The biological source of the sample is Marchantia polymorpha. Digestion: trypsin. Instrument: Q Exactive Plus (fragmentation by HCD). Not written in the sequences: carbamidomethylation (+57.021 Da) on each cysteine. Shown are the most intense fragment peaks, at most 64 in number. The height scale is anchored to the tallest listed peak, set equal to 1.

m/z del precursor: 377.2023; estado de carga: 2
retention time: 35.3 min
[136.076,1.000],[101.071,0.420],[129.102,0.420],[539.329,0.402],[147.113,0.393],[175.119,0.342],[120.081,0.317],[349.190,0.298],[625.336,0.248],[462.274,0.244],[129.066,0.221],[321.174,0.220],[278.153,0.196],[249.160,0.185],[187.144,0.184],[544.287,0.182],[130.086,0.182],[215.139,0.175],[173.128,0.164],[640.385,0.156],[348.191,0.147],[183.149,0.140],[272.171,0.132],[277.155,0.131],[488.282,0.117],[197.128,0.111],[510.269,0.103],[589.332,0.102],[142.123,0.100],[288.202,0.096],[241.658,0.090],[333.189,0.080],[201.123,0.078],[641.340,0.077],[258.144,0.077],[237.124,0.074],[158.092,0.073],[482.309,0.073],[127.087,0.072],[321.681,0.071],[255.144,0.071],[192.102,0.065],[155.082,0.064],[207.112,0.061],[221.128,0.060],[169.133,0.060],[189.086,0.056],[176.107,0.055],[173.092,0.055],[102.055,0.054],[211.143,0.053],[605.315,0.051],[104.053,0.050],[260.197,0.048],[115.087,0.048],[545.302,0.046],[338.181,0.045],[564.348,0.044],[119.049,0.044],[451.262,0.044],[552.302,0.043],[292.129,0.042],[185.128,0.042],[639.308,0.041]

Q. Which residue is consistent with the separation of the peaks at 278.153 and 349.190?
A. gap=71.037; residue=alanine (A); residue mass=71.037

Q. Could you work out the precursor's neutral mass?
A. Neutral mass: 752.390 Da; formula: (m/z − 1.00728) × 2.

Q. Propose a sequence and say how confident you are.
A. GAYLAMK - 98%

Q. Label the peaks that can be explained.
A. 101.071 [a2], 104.053 [Imm-M], 129.066 [b2], 129.102 [y1-H2O], 130.086 [y1-NH3], 136.076 [Imm-Y], 147.113 [y1], 278.153 [y2], 292.129 [b3], 348.191 [internal AYL], 349.190 [y3], 462.274 [y4], 625.336 [y5]

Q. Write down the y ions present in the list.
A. y1, y2, y3, y4 and y5.

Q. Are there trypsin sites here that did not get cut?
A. Missed cleavages: none.